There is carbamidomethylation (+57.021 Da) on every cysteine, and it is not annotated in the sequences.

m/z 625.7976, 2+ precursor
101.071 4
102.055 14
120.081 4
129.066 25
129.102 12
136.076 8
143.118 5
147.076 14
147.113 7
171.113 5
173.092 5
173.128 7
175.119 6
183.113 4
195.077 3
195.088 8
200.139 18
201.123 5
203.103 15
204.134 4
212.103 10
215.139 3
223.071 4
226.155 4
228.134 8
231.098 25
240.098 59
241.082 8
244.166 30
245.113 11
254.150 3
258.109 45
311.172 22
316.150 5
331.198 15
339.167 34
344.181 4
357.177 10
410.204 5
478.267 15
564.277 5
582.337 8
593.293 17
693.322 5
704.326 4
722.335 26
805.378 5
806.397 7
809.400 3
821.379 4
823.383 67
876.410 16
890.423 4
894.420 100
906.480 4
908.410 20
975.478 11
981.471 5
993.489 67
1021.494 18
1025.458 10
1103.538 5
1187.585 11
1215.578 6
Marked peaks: 101.071 imm(Q) | 102.055 a1 | 120.081 imm(F) | 129.102 y1-H2O | 143.118 int. VA-CO | 147.113 y1 | 171.113 int. VA | 173.092 int. AT | 200.139 int. QV-CO | 203.103 int. TE-CO | 226.155 y2-H2O | 228.134 int. QV | 231.098 int. TE | 240.098 b2-H2O | 241.082 b2-NH3 | 244.166 y2 | 258.109 b2 | 331.198 y3 | 339.167 b3-H2O | 357.177 b3 | 410.204 b4-H2O | 478.267 y4 | 593.293 y5 | 704.326 y6-H2O | 722.335 y6 | 805.378 y7-H2O | 823.383 y7 | 876.410 y8-H2O | 894.420 y8 | 975.478 y9-H2O | 993.489 y9 | 1103.538 y10-H2O
Rank 1: EQVATEDFSPK
Certainty: very strong
Next best: none
Modified residues: none
Calculated mass: 1249.5826 Da
Matched intensity: 72%
Bond coverage: 9 of 10
Neutral mass: 1249.581 Da
Stretches of unproven order: E1-Q2

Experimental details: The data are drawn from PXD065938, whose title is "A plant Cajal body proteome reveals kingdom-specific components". Species sampled: Nicotiana benthamiana. The sample was digested using trypsin. Multiply charged fragments may be listed at their singly charged m/z, since the data were charge-deconvoluted.